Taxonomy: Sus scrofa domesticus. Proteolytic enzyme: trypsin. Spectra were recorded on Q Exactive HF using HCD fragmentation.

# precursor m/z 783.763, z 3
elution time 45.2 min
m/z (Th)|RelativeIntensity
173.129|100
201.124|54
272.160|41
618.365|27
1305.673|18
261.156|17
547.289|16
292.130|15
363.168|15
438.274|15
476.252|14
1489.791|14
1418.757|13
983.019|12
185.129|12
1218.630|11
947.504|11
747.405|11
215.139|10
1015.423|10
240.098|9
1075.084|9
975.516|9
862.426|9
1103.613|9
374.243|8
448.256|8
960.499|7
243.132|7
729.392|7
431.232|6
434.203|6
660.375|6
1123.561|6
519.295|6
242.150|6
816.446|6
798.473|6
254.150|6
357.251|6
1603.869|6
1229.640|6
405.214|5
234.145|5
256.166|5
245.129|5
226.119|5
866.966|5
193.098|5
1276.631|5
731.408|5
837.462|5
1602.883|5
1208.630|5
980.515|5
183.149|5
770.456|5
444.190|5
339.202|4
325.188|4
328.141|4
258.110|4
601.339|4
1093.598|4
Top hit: TVAIAGYALALSDKLDEPFLNK
ID confidence: 99%
Alternative assignments: none found
PTMs: none | Matched intensity: 69% | Bond coverage: 17 of 21 | Precursor neutral mass: 2348.267 Da | Peptide ends: one end was not made by the enzyme | Order not shown by the fragments: T1-V2, G6-Y7, P18-F19, N21-K22
What each peak is: {"173.129": "a2", "185.129": "internal-AI", "201.124": "b2", "242.150": "internal-IAG", "245.129": "internal-PF", "254.150": "b3-H2O", "256.166": "internal-AIA", "261.156": "y2", "272.160": "b3", "292.130": "internal-AGY", "363.168": "internal-AGYA", "374.243": "y3", "405.214": "internal-IAGY", "438.274": "b5-H2O", "601.339": "y5-NH3", "618.365": "y5", "729.392": "b8-H2O", "747.405": "b8", "837.462": "y15++", "862.426": "y7", "947.504": "y17++", "975.516": "y8", "983.019": "y18++", "1075.084": "y20++", "1103.613": "y9", "1218.630": "y10", "1305.673": "y11", "1418.757": "y12", "1489.791": "y13", "1602.883": "b16"}